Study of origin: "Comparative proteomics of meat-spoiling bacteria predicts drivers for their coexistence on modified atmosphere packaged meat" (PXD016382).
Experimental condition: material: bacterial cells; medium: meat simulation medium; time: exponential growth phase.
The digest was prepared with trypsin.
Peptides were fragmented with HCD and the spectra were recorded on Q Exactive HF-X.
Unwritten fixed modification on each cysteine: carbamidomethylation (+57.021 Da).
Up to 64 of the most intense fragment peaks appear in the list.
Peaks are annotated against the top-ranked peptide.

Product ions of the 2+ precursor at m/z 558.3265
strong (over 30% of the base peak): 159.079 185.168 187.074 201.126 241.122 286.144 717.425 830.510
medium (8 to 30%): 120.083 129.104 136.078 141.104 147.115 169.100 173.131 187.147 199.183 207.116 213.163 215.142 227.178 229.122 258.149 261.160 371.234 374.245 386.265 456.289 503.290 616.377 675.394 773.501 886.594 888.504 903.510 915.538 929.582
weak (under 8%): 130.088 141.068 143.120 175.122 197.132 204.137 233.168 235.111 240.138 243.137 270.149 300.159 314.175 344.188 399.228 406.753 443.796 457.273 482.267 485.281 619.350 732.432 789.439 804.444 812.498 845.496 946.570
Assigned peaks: 147.115 = y1, 204.137 = y2, 261.160 = y3, 374.245 = y4, 503.290 = y5, 616.377 = y6, 717.425 = y7, 830.510 = y8, 929.582 = y9, 187.074 = b2, 286.144 = b3, 399.228 = b4, 129.104 = y1-H2O, 130.088 = y1-NH3, 485.281 = y5-H2O, 812.498 = y8-H2O, 406.753 = y8-H2O²⁺, 456.289 = y9-H2O²⁺, 482.267 = b5-H2O, 159.079 = a2, 258.149 = a3, 371.234 = a4, 185.168 = int(VL-CO), 187.147 = int(LT-CO), 197.132 = int(LT-H2O), 213.163 = int(VL), 215.142 = int(LT), 243.137 = int(LE), 300.159 = int(ELG), 344.188 = int(TLE), 457.273 = int(LTLE)
Match: N(deam)AVLTLELGGK
Probability: 98%
Other candidates: n/a
Modifications: deamidation on N1
Calculated monoisotopic mass: 1114.6234 Da
Precursor mass error: +13.5 ppm
Intensity explained: 65%
Protein's organism: Brochothrix thermosphacta
Observed mass: 1114.638 Da